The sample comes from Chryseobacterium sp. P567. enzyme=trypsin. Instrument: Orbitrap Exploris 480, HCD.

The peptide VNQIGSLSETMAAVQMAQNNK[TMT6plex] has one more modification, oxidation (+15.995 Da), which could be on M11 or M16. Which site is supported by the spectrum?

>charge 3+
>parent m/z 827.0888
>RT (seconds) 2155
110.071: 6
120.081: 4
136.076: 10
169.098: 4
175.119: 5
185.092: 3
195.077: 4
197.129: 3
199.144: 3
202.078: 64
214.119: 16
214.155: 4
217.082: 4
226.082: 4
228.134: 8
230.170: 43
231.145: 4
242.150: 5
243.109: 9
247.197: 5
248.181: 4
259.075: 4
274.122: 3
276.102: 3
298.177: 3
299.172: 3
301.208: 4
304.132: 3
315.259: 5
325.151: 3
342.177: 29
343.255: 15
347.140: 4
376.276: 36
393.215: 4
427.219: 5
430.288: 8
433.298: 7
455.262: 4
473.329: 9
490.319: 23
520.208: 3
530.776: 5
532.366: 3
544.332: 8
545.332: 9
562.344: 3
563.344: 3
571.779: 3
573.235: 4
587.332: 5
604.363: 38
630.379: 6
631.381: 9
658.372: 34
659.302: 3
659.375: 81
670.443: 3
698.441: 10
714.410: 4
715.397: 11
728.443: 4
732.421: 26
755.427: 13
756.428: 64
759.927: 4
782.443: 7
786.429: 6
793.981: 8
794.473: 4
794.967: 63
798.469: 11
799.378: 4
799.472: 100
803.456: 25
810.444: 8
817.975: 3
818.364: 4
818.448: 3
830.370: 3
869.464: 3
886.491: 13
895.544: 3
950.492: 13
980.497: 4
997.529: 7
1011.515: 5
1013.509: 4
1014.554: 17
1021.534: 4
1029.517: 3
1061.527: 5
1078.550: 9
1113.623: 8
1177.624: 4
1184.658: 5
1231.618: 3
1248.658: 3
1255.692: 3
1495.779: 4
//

The modification is on M16: VNQIGSLSETMAAVQM[Oxidation]AQNNK[TMT6plex]. When tested against y6+ at 950.492, y7+ at 1078.550 and y8+ at 1177.624, the placement at M16 holds and the placement at M11 does not.

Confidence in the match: 0.99
Fragment annotation:
b2+	214.119
intact tag	230.170
internal AAV	242.150
internal MAA	274.122
internal QIG	299.172
internal TMA	304.132
b3-NH3+	325.151
b3+	342.177
internal QM[Oxidation]A	347.140
y1+	376.276
b4+	455.262
y2+	490.319
y3-NH3+	587.332
y3+	604.363
y4-H2O+	714.410
y4-NH3+	715.397
y4+	732.421
y5-NH3+	786.429
y5+	803.456
y6-CH4SO+	886.491
y6+	950.492
b10-H2O+	1011.515
y7-CH4SO+	1014.554
b10+	1029.517
y7-NH3+	1061.527
y7+	1078.550
y8-CH4SO+	1113.623
y8+	1177.624
y9-CH4SO+	1184.658
y9+	1248.658
y10-CH4SO+	1255.692